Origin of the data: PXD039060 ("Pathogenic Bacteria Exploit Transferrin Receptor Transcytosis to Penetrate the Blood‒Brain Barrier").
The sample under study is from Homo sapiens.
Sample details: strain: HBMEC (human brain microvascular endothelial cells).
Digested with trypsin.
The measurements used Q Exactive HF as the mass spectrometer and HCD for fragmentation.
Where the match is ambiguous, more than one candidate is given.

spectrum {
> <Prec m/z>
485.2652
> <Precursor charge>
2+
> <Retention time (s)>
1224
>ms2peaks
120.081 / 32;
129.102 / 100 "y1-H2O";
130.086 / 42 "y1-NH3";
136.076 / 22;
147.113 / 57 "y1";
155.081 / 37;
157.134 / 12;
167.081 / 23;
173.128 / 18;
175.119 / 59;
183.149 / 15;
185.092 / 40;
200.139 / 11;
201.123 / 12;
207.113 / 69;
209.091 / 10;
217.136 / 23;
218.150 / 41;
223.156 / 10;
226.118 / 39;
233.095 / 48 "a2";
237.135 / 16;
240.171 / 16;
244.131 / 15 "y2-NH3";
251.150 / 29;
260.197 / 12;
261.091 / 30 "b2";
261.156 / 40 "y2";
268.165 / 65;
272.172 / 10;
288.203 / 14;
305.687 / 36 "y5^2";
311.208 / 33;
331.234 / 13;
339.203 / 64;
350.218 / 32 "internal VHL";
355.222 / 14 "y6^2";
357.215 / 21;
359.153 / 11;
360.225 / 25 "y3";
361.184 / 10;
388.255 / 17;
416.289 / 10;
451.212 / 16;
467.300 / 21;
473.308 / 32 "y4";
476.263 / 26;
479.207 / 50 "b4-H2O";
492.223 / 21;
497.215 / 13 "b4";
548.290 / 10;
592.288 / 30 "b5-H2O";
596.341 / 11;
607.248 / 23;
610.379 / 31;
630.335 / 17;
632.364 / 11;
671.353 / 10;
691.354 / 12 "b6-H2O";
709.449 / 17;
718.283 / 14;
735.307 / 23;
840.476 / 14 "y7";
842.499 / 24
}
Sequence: EMVHLVNK
Conf.: high, 99%
Modified residues: none; Elemental formula: C42H72N12O12S; Calculated monoisotopic mass: 968.5113 Da; Precursor error: +4.6 ppm; Matched intensity: 35%; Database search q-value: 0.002; Organism: Homo sapiens; Observed mass: 968.516 Da; Peptide ends: one end was not made by the enzyme; Stretches of unproven order: none